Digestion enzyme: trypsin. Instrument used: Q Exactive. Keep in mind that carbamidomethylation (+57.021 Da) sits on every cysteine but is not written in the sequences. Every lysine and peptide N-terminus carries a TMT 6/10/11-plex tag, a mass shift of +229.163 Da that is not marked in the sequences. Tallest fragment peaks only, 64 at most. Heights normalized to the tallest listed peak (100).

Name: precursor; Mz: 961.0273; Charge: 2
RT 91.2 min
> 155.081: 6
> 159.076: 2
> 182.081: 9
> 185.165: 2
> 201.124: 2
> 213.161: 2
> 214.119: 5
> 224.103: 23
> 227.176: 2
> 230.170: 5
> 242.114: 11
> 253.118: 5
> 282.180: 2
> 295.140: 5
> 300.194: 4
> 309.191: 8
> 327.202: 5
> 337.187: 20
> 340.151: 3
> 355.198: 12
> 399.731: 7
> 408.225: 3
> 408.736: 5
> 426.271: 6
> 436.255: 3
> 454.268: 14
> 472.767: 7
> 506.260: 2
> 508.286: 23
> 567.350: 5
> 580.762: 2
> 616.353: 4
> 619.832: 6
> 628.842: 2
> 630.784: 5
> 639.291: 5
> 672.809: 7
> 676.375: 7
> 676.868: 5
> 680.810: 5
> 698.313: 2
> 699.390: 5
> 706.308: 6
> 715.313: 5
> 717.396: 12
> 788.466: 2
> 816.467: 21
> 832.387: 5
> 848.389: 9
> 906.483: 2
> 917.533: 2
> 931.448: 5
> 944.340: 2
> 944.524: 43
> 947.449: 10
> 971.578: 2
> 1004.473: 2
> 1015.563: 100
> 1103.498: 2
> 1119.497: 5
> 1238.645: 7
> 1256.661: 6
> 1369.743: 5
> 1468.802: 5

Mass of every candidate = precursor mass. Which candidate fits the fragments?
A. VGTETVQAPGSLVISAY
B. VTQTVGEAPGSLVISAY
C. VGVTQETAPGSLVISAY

VGTETVQAPGSLVISAY, choice A. The matched b and y ions number 12 for A, 9 for B and 9 for C.

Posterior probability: 0.99
Peak assignments:
- internal PG, 155.081
- internal GT, 159.076
- y1, 182.081
- internal LV-CO, 185.165
- internal TV, 201.124
- internal LV, 213.161
- internal PGS-H2O, 224.103
- cleaved tag, 230.170
- internal PGS, 242.114
- y2, 253.118
- y3, 340.151
- internal PGSL, 355.198
- internal PGSLV, 454.268
- internal PGSLVI, 567.350
- b4, 616.353
- b5-H2O, 699.390
- b5, 717.396
- a6, 788.466
- b6, 816.467
- y9, 906.483
- b7, 944.524
- b8, 1015.563
- b11-H2O, 1238.645
- b11, 1256.661
- b12, 1369.743
- b13, 1468.802